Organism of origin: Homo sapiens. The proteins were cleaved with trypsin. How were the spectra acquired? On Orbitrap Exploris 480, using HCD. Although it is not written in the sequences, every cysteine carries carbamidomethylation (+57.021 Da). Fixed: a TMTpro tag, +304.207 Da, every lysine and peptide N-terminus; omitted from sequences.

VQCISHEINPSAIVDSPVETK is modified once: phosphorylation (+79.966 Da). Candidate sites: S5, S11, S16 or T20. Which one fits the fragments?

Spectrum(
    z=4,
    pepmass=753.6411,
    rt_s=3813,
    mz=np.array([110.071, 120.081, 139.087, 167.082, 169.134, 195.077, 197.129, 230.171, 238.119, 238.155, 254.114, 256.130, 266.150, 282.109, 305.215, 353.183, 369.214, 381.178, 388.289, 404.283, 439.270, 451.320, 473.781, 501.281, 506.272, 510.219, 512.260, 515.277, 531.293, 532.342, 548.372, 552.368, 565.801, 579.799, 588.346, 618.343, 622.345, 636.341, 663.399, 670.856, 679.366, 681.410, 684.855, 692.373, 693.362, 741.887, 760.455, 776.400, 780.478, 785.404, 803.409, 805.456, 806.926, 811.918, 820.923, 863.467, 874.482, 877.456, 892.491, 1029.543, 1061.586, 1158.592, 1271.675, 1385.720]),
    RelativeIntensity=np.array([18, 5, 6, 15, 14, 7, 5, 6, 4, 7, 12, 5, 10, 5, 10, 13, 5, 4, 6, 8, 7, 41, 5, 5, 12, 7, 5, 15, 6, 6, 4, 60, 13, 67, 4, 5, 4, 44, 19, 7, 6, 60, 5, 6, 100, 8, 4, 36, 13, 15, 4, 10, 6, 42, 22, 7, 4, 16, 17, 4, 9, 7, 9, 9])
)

S16 is the site: VQCISHEINPSAIVDS[+79.9663]PVETK. Ion evidence (y2 at 552.368, y3 at 681.410 and y4 at 780.478) fits S16, not T20. The evidence from b11^2 at 785.404 and b12^2 at 820.923 fits S16 and not S11. The ion evidence from b7^2 at 579.799, b8^2 at 636.341 and b9^2 at 693.362 matches a modified S16 and not a modification on S5.

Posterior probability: 99%
Peak labels:
  110.07 imm H
  169.13 PV-CO internal
  197.13 PV internal
  238.12 PSA-H2O internal
  256.13 PSA internal
  305.22 tag ion
  369.21 PSAI internal
  404.28 b1
  439.27 y5^2
  451.32 y1
  473.78 y6-H3PO4^2
  506.27 b6-H2O^2
  515.28 b6^2
  531.29 y7-H3PO4^2
  532.34 b2
  552.37 y2
  579.80 b7^2
  636.34 b8^2
  663.40 y3-H2O
  681.41 y3
  684.86 b9-NH3^2
  692.37 b3
  693.36 b9^2
  741.89 b10^2
  776.40 b11-H2O^2
  780.48 y4
  785.40 b11^2
  805.46 b4
  811.92 b12-H2O^2
  820.92 b12^2
  874.48 b5-H2O
  892.49 b5
  1029.54 b6
  1061.59 y7-H3PO4
  1158.59 b7
  1271.68 b8
  1385.72 b9